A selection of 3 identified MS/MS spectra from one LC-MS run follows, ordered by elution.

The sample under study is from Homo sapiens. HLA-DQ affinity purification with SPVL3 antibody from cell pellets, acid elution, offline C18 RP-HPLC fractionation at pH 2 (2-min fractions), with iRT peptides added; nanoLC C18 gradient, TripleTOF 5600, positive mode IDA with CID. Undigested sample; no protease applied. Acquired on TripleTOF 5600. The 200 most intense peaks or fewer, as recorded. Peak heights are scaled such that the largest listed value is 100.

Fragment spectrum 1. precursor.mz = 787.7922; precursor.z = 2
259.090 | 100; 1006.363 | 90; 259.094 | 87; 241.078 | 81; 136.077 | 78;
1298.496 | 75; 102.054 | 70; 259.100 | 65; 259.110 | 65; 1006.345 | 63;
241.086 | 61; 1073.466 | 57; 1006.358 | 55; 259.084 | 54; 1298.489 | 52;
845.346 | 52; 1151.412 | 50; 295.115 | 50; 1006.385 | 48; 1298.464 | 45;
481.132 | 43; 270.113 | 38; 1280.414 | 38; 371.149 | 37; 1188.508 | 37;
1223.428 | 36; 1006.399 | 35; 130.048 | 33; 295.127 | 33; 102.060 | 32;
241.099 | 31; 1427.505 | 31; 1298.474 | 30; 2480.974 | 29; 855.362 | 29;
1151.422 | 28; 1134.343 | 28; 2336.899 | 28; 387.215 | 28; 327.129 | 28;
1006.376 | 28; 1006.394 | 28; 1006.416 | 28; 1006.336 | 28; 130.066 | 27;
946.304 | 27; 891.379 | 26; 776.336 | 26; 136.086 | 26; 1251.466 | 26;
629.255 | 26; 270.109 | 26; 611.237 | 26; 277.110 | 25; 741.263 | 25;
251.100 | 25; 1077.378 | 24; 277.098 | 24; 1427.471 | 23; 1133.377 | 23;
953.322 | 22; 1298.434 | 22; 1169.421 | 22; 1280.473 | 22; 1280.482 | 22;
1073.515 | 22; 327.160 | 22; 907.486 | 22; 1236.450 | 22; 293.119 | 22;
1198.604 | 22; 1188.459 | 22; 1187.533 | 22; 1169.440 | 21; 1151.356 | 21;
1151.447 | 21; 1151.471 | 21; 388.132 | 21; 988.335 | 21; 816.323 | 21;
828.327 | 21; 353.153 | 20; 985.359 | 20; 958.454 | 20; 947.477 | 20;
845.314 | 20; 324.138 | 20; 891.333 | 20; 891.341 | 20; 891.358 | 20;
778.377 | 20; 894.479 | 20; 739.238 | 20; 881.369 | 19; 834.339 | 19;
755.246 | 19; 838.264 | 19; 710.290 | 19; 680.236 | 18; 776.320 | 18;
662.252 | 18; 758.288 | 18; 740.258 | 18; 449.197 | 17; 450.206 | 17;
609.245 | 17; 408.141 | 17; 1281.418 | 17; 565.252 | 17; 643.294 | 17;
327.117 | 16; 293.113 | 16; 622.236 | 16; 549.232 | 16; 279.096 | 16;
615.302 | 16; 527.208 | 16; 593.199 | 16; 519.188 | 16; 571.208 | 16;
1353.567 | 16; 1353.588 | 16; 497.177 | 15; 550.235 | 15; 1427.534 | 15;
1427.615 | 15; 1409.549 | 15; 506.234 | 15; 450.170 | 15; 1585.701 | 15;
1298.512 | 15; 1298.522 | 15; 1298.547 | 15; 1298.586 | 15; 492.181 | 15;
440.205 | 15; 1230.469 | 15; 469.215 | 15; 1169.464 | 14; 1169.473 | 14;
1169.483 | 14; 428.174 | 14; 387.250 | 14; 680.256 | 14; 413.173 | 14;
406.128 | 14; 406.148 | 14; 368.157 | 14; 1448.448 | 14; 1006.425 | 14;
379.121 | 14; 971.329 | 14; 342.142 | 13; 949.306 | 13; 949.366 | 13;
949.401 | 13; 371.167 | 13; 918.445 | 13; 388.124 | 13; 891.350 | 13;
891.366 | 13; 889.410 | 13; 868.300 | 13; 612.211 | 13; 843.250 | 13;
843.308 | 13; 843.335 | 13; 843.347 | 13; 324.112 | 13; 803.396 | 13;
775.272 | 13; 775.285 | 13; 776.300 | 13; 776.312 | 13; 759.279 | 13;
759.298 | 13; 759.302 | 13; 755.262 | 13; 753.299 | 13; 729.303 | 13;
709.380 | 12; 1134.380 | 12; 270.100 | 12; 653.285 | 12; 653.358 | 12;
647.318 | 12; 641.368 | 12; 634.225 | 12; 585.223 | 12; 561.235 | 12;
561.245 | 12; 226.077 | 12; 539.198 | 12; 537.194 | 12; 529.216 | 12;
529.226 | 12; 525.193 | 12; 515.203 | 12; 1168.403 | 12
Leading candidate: GPGDTSNFDDYEEE (99%)
Calculated mass: 1573.5692 Da
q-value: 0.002
Protein: cAMP-dependent protein kinase catalytic subunit alpha (PRKACA, P17612)
Residues: 321-334
Taxon: Homo sapiens
Labelled peaks:
102.054 imm E
130.048 y1-H2O
136.077 imm Y
259.094 y2-H2O
277.098 y2
327.129 b4
388.132 y3-H2O
406.148 y3
428.174 b5
515.203 b6
611.237 b7-H2O
629.255 b7
759.302 b8-NH3
776.320 b8
891.341 b9
1006.376 b10
1151.422 b11-H2O
1169.440 b11
1280.473 b12-H2O
1298.474 b12
1427.505 b13

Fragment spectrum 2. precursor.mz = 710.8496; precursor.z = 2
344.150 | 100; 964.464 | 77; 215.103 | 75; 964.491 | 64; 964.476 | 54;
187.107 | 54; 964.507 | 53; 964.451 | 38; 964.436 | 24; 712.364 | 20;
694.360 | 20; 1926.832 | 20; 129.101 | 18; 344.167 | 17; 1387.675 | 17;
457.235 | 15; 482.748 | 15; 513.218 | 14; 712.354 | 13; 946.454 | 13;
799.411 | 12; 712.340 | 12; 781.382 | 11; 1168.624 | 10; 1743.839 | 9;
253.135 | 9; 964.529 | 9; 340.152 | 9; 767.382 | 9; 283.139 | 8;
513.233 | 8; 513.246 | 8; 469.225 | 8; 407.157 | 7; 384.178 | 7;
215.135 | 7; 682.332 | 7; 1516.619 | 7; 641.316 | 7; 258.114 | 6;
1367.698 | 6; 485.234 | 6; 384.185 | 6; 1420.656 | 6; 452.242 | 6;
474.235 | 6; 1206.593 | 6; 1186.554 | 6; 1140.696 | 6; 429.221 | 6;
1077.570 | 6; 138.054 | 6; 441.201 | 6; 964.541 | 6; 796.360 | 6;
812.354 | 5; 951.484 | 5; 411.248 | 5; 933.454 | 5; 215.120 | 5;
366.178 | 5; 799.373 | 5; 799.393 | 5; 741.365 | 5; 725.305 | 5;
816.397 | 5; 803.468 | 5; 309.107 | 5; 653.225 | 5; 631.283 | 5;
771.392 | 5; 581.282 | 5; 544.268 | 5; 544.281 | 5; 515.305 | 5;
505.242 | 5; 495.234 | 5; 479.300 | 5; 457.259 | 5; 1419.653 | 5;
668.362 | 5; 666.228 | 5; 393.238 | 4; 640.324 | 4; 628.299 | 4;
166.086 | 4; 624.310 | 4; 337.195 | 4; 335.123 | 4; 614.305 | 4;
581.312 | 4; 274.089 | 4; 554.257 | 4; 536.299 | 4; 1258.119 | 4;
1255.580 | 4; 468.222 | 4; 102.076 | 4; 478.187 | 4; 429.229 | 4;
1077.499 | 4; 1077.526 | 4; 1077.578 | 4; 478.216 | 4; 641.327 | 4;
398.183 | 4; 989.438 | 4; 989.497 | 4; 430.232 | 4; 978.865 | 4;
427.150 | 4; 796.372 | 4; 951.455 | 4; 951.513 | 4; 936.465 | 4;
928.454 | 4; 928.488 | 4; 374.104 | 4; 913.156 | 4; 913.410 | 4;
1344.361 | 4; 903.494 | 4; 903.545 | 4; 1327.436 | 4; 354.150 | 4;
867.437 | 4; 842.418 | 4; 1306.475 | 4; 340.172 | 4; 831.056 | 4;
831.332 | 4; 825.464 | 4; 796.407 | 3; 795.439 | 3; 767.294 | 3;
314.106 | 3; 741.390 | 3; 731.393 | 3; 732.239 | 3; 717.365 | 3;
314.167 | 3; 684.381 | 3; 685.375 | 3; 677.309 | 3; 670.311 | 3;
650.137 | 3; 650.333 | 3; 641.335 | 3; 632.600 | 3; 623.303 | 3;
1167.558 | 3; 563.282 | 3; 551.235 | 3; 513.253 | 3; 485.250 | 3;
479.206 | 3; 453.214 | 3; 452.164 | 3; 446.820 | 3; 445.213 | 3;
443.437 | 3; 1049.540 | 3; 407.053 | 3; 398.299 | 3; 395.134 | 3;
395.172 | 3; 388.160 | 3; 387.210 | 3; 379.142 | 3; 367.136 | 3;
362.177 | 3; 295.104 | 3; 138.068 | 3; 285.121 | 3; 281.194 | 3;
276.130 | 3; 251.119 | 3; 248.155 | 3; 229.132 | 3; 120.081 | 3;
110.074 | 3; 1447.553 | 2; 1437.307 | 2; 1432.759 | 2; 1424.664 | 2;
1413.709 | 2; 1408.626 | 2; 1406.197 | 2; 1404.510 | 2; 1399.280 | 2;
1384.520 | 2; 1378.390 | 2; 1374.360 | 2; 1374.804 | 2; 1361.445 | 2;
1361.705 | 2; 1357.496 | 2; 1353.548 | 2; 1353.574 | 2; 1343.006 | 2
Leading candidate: DVEIPANTEKASF (99%)
Calculated mass: 1419.6882 Da
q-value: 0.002
Protein: SLP adapter and CSK-interacting membrane protein (SCIMP, Q6UWF3)
Residues: 133-145
Taxon: Homo sapiens
Labelled peaks:
120.081 imm F
166.086 y1
187.107 a2
215.103 b2
283.139 internal-PAN
344.150 b3
430.232 internal-TEKA
452.242 y4
457.235 b4
474.235 y9-NH3 2+
482.748 y9 2+
513.233 internal-PANTE
563.282 y5-H2O
581.282 y5
641.327 internal-PANTEK
682.332 y6
796.372 y7
867.437 y8
946.454 y9-H2O
951.455 b9-H2O
964.476 y9
1077.570 y10
1206.593 y11

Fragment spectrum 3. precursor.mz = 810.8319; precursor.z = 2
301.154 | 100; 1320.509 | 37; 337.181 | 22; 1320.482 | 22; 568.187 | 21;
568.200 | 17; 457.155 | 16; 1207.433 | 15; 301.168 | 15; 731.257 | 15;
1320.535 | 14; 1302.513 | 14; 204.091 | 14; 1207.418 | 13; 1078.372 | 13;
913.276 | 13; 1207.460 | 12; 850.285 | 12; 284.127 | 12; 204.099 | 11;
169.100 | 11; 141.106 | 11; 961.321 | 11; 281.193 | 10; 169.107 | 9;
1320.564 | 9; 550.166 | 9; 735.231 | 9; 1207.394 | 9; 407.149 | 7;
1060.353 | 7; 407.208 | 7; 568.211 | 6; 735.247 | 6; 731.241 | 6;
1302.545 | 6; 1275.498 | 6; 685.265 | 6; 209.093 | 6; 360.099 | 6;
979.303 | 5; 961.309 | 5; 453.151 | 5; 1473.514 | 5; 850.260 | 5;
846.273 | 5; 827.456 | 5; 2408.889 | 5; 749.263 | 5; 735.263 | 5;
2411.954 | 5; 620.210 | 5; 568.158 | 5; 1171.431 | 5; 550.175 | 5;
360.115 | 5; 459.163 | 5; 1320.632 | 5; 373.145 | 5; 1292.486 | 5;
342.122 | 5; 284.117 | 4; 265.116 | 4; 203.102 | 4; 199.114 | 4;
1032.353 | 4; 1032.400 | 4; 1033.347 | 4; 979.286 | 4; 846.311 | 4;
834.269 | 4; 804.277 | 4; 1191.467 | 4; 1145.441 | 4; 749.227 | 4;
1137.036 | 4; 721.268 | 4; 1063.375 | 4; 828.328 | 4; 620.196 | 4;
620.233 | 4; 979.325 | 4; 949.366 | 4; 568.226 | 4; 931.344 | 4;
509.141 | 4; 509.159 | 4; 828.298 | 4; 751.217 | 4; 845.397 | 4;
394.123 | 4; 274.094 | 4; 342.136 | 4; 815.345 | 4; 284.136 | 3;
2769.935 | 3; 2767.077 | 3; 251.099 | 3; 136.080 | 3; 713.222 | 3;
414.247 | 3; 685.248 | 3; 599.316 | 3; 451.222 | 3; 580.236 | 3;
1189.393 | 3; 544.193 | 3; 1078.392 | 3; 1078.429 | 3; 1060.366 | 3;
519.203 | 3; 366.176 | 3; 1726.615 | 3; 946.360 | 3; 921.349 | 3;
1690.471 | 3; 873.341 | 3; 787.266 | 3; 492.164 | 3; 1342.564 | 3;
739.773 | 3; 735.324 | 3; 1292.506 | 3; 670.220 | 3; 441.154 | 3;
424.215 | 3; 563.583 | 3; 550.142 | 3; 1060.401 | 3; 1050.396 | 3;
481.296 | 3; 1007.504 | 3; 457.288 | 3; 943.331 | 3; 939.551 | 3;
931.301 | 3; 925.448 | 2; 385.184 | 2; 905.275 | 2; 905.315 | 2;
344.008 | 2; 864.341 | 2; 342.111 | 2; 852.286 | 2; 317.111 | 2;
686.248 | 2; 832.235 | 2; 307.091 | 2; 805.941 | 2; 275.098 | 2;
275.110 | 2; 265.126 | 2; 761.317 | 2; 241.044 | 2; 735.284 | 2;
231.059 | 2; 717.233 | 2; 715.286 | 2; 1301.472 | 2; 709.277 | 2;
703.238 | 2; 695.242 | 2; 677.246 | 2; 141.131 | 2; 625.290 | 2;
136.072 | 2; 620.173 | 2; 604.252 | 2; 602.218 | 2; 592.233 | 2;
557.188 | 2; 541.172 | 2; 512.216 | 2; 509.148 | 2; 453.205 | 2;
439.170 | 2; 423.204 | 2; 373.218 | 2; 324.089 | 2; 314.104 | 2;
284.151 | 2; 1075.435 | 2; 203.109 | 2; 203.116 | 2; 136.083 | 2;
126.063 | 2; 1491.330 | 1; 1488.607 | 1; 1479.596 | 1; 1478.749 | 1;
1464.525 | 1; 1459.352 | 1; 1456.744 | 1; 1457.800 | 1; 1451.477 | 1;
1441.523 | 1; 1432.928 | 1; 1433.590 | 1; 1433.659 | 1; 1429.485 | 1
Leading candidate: EPEDDYDDVEIPAN (90%)
Calculated mass: 1619.6475 Da
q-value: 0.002
Protein: SLP adapter and CSK-interacting membrane protein (SCIMP, Q6UWF3)
Residues: 126-139
Taxon: Homo sapiens
Labelled peaks:
204.099 y2
209.093 b2-H2O
284.127 y3-NH3
301.154 y3
394.123 internal-DDY
457.155 internal-PEDD
568.187 b5-H2O
721.268 a6
731.257 b6-H2O
735.247 internal-PEDDYD
749.263 b6
846.273 b7-H2O
961.309 b8-H2O
979.325 b8
1050.396 a9
1060.353 b9-H2O
1078.372 b9
1207.433 b10
1302.513 b11-H2O
1320.509 b11
1488.607 b13